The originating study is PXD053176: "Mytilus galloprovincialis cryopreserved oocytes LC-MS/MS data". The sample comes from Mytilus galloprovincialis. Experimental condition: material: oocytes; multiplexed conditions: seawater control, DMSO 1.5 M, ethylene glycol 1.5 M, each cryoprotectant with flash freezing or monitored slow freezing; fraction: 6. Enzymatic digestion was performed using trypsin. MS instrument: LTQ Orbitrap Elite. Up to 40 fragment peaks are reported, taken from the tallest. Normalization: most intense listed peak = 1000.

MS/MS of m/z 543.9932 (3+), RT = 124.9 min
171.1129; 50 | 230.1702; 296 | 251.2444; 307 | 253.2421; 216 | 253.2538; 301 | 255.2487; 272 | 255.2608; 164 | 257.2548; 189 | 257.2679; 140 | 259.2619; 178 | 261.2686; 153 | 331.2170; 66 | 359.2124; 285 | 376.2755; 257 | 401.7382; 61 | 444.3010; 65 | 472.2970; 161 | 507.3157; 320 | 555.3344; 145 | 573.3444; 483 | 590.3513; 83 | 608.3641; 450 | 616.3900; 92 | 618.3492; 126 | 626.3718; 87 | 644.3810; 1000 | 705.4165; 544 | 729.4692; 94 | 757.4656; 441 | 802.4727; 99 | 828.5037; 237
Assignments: y1 376.2755; y2 507.3157; y3 608.3641; y4 705.4165; y5 802.4727; y5(2+) 401.7382; b1 359.2124; b2 472.2970; b3 573.3444; b4 644.3810; b5 757.4656; b6 828.5037; y3-18 590.3513; b3-18 555.3344; b4-18 626.3718; a1 331.2170; a2 444.3010; a4 616.3900; a5 729.4692; tag ion 230.1702
Leading candidate: [+229.1629]-EITALAPPTMK[+229.1629] (0.99)
Modified residues: a TMT 6/10/11-plex tag on the N-terminus and a TMT 6/10/11-plex tag on K11
Monoisotopic mass: 1628.9577 Da
Intensity explained: 72%
Bond coverage: 10 of 10